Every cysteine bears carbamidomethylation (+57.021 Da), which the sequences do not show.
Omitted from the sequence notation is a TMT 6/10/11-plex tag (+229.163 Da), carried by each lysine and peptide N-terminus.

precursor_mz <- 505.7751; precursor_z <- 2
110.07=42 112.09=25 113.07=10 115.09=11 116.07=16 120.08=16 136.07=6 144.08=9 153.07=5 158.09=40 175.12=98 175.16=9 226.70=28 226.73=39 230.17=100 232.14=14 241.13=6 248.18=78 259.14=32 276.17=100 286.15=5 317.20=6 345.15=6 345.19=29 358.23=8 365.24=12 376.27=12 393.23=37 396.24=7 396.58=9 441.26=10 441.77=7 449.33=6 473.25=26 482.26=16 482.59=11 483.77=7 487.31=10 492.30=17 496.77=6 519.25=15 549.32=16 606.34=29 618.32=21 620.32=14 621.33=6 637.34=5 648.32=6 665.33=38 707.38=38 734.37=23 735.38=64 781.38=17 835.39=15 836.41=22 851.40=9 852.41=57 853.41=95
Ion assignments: 175.12 -> y1, 276.17 -> y2, 519.25 -> y5, 618.32 -> y6, 393.23 -> b1, 492.30 -> b2, 549.32 -> b3, 606.34 -> b4, 735.38 -> b5, 158.09 -> y1-NH3, 259.14 -> y2-NH3, 365.24 -> a1, 707.38 -> a5, 496.77 -> prec-H2O++, 112.09 -> immonium R-NH3, 136.07 -> immonium Y, 230.17 -> whole tag
ID: YVGGETR - 99%
Formula: C41[13C]4H72N11[15N]O14
Matched intensity: 46%
Bonds covered: 6 of 6
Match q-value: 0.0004
Precursor neutral mass: 1009.536 Da

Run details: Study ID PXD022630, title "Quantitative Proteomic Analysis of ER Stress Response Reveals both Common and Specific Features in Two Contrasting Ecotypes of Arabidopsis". The sample under study is from Arabidopsis thaliana. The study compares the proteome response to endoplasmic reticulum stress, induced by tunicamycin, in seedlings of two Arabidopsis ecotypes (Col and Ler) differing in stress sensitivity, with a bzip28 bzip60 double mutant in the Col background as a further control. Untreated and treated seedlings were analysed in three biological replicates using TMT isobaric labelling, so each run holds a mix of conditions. The sample: material: whole seedlings. The proteins were cleaved with trypsin. Instrument: Q Exactive (fragmentation by HCD).